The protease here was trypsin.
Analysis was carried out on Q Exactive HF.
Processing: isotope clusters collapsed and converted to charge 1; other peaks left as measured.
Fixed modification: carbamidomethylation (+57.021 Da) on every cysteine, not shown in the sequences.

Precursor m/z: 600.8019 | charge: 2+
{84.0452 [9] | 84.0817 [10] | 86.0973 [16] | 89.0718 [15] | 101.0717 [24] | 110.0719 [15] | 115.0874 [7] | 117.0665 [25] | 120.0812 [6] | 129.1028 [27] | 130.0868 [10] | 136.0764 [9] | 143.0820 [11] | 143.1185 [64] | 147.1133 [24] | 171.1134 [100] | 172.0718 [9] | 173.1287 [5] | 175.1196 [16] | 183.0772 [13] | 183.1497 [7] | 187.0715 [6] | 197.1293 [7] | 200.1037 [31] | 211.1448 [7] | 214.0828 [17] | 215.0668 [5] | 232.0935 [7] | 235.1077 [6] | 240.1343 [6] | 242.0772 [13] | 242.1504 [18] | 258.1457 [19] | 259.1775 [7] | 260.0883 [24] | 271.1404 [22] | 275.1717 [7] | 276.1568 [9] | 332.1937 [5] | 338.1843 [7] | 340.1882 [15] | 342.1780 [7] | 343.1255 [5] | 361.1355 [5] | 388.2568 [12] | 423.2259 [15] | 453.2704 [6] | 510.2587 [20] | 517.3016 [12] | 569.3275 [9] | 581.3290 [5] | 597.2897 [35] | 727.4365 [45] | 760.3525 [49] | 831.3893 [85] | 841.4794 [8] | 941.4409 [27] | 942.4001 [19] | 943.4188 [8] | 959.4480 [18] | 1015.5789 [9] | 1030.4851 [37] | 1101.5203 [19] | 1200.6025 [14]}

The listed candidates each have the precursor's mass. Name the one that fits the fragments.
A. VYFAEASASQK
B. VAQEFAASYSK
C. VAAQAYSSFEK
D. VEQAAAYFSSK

C - VAAQAYSSFEK. Matched b and y ion counts: 3 for A, 4 for B, 12 for C and 2 for D.

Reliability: fairly high, 90%
Fragment ions:
- 84.0452: imm(E-H2O)
- 84.0817: imm(K-NH3)
- 101.0717: imm(Q)
- 115.0874: internal-AA-CO
- 120.0812: imm(F)
- 129.1028: y1-H2O
- 130.0868: y1-NH3
- 136.0764: imm(Y)
- 143.0820: internal-AA
- 143.1185: a2
- 147.1133: y1
- 171.1134: b2
- 200.1037: internal-AQ
- 235.1077: internal-AY
- 242.1504: b3
- 258.1457: y2-H2O
- 271.1404: internal-AAQ
- 276.1568: y2
- 342.1780: internal-AAQA
- 423.2259: y3
- 510.2587: y4
- 597.2897: y5
- 760.3525: y6
- 831.3893: y7
- 941.4409: y8-H2O
- 959.4480: y8
- 1030.4851: y9
- 1101.5203: y10